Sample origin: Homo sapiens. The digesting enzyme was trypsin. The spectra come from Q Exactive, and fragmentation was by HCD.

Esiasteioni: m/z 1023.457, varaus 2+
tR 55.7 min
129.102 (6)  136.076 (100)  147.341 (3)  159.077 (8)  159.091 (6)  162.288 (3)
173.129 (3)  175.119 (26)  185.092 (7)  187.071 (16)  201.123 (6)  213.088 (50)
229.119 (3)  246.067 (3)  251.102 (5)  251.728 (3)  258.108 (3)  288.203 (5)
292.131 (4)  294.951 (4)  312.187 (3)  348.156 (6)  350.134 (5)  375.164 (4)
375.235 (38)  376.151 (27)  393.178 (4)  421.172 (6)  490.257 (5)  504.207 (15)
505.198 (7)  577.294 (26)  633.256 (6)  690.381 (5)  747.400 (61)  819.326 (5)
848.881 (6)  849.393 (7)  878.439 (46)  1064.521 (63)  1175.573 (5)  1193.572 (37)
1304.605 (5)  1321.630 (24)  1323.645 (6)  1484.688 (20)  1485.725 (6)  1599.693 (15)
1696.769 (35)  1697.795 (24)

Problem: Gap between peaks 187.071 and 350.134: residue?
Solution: With a residue mass of 163.063, tyrosine (Y) matches the gap of 163.063.

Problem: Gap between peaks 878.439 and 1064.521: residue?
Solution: With a residue mass of 186.079, tryptophan (W) matches the gap of 186.082.

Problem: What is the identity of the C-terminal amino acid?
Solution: The residue is arginine (R).

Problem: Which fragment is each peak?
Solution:
175.119 y1
288.203 y2
375.235 y3
490.257 y4
577.294 y5
690.381 y6
747.400 y7
878.439 y8
1064.521 y9
1193.572 y10
1321.630 y11
1484.688 y12
1599.693 y13
1696.769 y14
848.881 y14^2+
187.071 b2
350.134 b3
1304.605 y11-NH3
159.077 a2
173.129 int. LS-CO
185.092 int. PD-CO
201.123 int. LS
213.088 int. PD
258.108 int. QQ[Deamidated]
292.131 int. YQ
376.151 int. YPD
421.172 int. YQQ[Deamidated]
504.207 int. PDYQ
633.256 int. PDYQQ[Deamidated]
819.326 int. PDYQQ[Deamidated]W
136.076 immonium Y
159.091 immonium W

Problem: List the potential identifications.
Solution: GEYPDYQQ[Deamidated]WMGLSDSIR
Est. probability: 99%

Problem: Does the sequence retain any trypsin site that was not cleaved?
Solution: No missed sites.

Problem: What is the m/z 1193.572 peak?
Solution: The ion observed at m/z 1193.572 is y10. It represents the last 10 residues (QWMGLSDSIR), charge 1+.

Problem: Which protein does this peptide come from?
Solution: Gamma-crystallin B (CRYGB, P07316), residues 61 to 77 (not unique: other genes encoding it, 1).